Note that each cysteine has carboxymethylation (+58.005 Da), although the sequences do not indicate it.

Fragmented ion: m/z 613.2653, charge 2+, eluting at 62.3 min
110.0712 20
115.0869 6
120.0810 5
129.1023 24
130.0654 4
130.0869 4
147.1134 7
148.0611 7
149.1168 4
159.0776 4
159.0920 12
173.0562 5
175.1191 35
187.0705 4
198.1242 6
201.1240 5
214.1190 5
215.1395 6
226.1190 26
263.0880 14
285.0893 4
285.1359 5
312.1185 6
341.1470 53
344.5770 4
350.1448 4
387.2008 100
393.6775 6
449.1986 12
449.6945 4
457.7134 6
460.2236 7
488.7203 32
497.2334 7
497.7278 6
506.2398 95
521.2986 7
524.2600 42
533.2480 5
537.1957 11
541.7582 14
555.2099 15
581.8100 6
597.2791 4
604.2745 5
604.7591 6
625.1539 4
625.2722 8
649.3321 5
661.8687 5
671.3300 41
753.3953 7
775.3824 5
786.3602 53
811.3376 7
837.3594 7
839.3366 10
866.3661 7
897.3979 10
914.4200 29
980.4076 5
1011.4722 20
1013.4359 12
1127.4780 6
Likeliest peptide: [+27.9949]-DAPQDFHPDR (fairly high, 85%)
PTMs: formylation on the N-terminus | Formula: C52H72N16O19 | Cleavages seen: 8 of 9 | Species: Homo sapiens | Residues whose order the peaks leave open: P8-D9
Fragment annotation: immonium H (110.0712) | immonium F (120.0810) | y1 (175.1191) | a2 (187.0705) | int(PQ-CO) (198.1242) | int(PQ) (226.1190) | int(FH) (285.1359) | b3 (312.1185) | int(PQD) (341.1470) | y3 (387.2008) | y6 2+ (393.6775) | y7-NH3 2+ (449.1986) | y7 2+ (457.7134) | y8-H2O 2+ (497.2334) | y8-NH3 2+ (497.7278) | y8 2+ (506.2398) | y4 (524.2600) | y9-NH3 2+ (533.2480) | b5-H2O (537.1957) | y9 2+ (541.7582) | b5 (555.2099) | precursor-NH3 2+ (604.7591) | y5 (671.3300) | y6 (786.3602) | a7 (811.3376) | b7 (839.3366) | y7-NH3 (897.3979) | y7 (914.4200) | y8 (1011.4722)

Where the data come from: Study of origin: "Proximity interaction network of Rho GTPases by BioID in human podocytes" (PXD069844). Sample: Homo sapiens. Sample conditions: material: immortalized podocytes, streptavidin pulldown; treatment: BioID bait Cdc42; genotype: wild type. The digest was prepared with trypsin. What were the spectra measured on? Orbitrap Fusion.